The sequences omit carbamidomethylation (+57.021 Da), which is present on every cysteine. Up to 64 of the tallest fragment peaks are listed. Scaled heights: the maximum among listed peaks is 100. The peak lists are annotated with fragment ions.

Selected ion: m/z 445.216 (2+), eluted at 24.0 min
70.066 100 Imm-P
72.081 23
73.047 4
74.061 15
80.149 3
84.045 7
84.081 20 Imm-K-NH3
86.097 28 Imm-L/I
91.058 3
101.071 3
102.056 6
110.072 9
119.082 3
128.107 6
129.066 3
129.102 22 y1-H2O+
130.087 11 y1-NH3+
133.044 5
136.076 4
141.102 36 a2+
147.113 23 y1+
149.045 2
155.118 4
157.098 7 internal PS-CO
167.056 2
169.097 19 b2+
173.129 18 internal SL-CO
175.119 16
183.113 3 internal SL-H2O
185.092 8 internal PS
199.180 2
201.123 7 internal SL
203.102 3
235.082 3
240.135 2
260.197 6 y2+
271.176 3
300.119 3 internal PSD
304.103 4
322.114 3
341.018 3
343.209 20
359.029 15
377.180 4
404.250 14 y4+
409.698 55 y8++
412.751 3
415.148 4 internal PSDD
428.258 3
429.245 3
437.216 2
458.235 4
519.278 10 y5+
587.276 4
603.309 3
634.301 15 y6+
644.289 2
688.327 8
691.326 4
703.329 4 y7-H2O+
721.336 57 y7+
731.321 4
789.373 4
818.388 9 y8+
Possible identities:
1) APSDDGSLK (0.99)
Bonds covered: 7 of 8
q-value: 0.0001
Protein match: Unconventional myosin-XVIIIa (Myo18a, Q9JMH9)

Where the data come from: Origin (species): Mus musculus. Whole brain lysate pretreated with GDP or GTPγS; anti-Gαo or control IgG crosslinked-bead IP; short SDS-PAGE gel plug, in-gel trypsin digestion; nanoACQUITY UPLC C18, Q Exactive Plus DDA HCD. Sample conditions: material: whole brain lysate immunoprecipitate; treatment: anti-Gαo IP, GTPγS; dose: 100 µM nucleotide; extract: gel plug in-gel tryptic digest. Proteolysis: trypsin. Data were collected with HCD fragmentation on Q Exactive Plus.